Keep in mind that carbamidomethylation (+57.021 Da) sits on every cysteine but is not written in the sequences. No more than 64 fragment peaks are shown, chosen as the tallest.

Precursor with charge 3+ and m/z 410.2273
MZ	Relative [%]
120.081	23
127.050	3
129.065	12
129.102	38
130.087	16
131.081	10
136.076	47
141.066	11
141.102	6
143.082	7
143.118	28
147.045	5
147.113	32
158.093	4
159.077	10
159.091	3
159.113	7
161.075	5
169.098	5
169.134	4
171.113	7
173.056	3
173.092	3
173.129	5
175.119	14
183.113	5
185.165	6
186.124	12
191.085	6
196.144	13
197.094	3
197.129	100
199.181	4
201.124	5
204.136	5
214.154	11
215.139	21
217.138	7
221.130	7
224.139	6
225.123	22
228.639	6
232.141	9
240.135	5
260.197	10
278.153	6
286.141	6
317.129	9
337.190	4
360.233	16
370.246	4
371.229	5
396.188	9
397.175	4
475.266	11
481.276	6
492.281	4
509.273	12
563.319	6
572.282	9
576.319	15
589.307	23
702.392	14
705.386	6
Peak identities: y1 +R (175.119); y2 +G (232.141); y3 +K (360.233); y4 +D (475.266); y5 +N (589.307); y6 +L (702.392); y1-NH3 (158.093); y5-NH3 (572.282); b2-H2O (224.139); b2-NH3 (225.123); b4-H2O (396.188); b4-NH3 (397.175); b5-H2O (509.273); a2 (214.154); internal LDG (286.141)
Putative IDs: {"QLDGLLNDKGR": "near certain"}
Modifications: none; Chemical formula: C51H89N17O18; Calculated mass: 1227.6571 Da; Explained intensity: 23%; Bond coverage: 6 of 10; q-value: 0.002

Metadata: Organism: Gallus gallus. Conditions of this sample: material: enrichment culture cell pellet from caecal digesta; treatment: 13C-labelled myo-inositol, 1 mM; dose: 1 mM; time: 8 hour incubation; medium: anaerobic minimal medium, 39 °C. Enzyme: trypsin. MS/MS on Q Exactive HF, fragmentation by HCD.